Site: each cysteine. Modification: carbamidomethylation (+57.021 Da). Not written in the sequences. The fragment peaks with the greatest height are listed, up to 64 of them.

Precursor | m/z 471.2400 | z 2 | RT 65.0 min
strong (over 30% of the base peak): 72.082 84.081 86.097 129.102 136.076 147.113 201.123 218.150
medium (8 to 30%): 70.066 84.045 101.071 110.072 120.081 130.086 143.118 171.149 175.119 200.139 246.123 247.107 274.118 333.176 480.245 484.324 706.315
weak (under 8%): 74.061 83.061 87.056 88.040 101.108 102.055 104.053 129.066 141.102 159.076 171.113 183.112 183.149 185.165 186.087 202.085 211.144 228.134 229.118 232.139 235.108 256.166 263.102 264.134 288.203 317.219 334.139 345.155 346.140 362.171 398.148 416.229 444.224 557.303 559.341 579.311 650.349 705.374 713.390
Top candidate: QYAVFDAK
Reliability: near certain
Calculated mass: 940.4654 Da
Precursor mass error: +0.0 ppm
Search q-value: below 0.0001
Measured neutral mass: 940.465 Da
Residues the ladder does not order: Q1-Y2
Ion assignments: 147.113 is y1, 218.150 is y2, 333.176 is y3, 480.245 is y4, 579.311 is y5, 650.349 is y6, 129.102 is y1-H2O, 130.086 is y1-NH3, 200.139 is y2-H2O, 201.123 is y2-NH3, 274.118 is b2-H2O, 345.155 is b3-H2O, 346.140 is b3-NH3, 444.224 is b4-H2O, 706.315 is b6-H2O, 101.071 is a1, 264.134 is a2, 143.118 is AV-CO internal, 171.113 is AV internal, 235.108 is YA internal, 263.102 is FD internal, 334.139 is FDA internal, 362.171 is VFD internal, 72.082 is Imm-V, 84.045 is Imm-Q-NH3, 84.081 is Imm-K-NH3, 88.040 is Imm-D, 101.108 is Imm-K, 120.081 is Imm-F, 136.076 is Imm-Y

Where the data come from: The sample was obtained from Glycine max. Recorded for this sample: material: leaf; setting: growth chamber, vermiculite; time: 28 days after planting. Cleaved with trypsin. For these measurements the instrument was Q Exactive HF.